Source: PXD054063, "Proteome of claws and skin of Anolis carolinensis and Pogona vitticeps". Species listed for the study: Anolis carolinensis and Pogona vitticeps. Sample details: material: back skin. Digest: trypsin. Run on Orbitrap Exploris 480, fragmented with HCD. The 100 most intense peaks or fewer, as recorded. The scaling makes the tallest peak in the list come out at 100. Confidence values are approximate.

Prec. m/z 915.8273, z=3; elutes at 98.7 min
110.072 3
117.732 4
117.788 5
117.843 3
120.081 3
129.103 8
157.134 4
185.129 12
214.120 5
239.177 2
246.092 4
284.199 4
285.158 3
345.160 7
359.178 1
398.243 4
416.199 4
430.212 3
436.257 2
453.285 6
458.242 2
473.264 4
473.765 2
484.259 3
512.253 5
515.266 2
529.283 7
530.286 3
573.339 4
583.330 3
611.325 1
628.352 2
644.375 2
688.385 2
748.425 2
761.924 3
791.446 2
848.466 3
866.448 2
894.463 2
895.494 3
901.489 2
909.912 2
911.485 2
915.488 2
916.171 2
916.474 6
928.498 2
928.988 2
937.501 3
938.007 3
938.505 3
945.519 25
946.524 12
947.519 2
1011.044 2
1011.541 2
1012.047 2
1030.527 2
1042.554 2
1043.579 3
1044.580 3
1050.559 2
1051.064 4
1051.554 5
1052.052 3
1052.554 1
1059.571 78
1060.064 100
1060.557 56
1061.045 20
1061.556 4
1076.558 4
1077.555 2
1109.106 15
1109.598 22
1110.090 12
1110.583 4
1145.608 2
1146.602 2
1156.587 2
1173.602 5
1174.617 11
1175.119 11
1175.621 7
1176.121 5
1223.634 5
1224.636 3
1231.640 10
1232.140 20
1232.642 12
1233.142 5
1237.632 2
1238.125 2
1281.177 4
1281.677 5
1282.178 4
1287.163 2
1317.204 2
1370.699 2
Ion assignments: {"1060.064": "y18++ isotope", "1059.571": "y18++", "1060.557": "y18++ 2nd isotope", "945.519": "y9", "1109.598": "y19++ isotope", "1232.140": "y21++ isotope", "1109.106": "y19++", "1232.642": "y21++ 2nd isotope", "185.129": "b2", "946.524": "y9 isotope", "1175.119": "y20++ isotope", "1174.617": "y20++", "1231.640": "y21++", "1175.621": "y20++ 2nd isotope", "345.160": "int. VNM", "529.283": "b5", "1223.634": "y11", "1233.142": "y21++ 3rd isotope", "214.120": "int. VN", "512.253": "b5-NH3", "1281.677": "y22++ isotope", "1176.121": "y20++ 3rd isotope", "398.243": "b4", "157.134": "a2", "1281.177": "y22++", "1076.558": "y10", "1051.064": "y18-H2O++ isotope", "246.092": "int. NM", "473.264": "y9++", "1282.178": "y22++ 2nd isotope", "573.339": "y5", "284.199": "b3", "416.199": "int. AVNM", "937.501": "y16++", "938.007": "y16++ isotope", "583.330": "int. PGFAPL", "1224.636": "y11 isotope", "761.924": "b13++", "848.466": "y8", "938.505": "y16++ 2nd isotope", "285.158": "int. AVN", "530.286": "b5 isotope", "110.072": "Imm-H", "120.081": "Imm-F", "748.425": "int. PFPRLH", "1042.554": "b18-H2O++", "947.519": "y9 2nd isotope", "1077.555": "y10 isotope", "1050.559": "y18-H2O++", "628.352": "b6", "644.375": "y6", "1370.699": "y12", "1011.541": "y17++ isotope", "928.498": "y9-NH3", "928.988": "y16-NH3++", "791.446": "y7", "473.765": "y9++ isotope", "1011.044": "y17++", "688.385": "b12++", "1012.047": "y17++ 2nd isotope", "611.325": "b6-NH3"}
Peptide matches:
  LAVNMVPFPRLHFFMPGFAPLTSR | 0.99
Molecular formula: C131H197N33O28S2 | Theoretical neutral mass: 2744.4447 Da | Explained intensity: 80% | Order not fixed by the main ion series: L1-A2, P9-H12, P20-R24